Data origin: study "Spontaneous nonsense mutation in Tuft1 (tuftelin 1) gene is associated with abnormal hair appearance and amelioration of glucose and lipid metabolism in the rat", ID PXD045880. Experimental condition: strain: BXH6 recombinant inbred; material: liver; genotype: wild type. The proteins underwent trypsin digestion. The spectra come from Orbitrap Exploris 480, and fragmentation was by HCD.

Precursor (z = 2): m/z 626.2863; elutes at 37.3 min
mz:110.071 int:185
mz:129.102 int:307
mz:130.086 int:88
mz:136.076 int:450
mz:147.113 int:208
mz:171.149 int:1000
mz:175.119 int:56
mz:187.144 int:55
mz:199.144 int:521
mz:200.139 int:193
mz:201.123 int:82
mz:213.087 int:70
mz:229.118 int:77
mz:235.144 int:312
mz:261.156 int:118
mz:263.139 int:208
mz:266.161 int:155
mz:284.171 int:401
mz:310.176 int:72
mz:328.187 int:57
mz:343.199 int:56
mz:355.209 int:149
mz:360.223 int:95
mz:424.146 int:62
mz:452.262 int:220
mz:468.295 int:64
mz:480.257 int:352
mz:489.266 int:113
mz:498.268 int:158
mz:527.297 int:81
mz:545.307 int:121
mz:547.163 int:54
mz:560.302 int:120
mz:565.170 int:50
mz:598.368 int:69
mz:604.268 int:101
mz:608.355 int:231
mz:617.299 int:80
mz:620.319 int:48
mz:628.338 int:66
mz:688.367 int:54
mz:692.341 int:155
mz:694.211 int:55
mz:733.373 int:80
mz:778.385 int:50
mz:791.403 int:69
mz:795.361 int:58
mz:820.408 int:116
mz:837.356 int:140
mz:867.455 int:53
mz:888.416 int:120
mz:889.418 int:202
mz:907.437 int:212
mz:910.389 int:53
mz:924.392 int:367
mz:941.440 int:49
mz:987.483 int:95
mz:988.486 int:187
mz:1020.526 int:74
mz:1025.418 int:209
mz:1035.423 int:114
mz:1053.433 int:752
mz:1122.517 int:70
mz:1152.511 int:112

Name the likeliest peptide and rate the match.
VVESC(mmts)QAEVNK
Certainty: probable

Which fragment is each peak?
a2 = 171.149, y9 = 1053.433, b2 = 199.144, y8 = 924.392, y1-H2O = 129.102, y1 = 147.113, y7 = 837.356, y5 = 560.302, y2 = 261.156, y9-H2O = 1035.423, y4 = 489.266, y10 = 1152.511, y3 = 360.223, y1-NH3 = 130.086, b3-H2O = 310.176, b3 = 328.187, y3-NH3 = 343.199, y6 = 688.367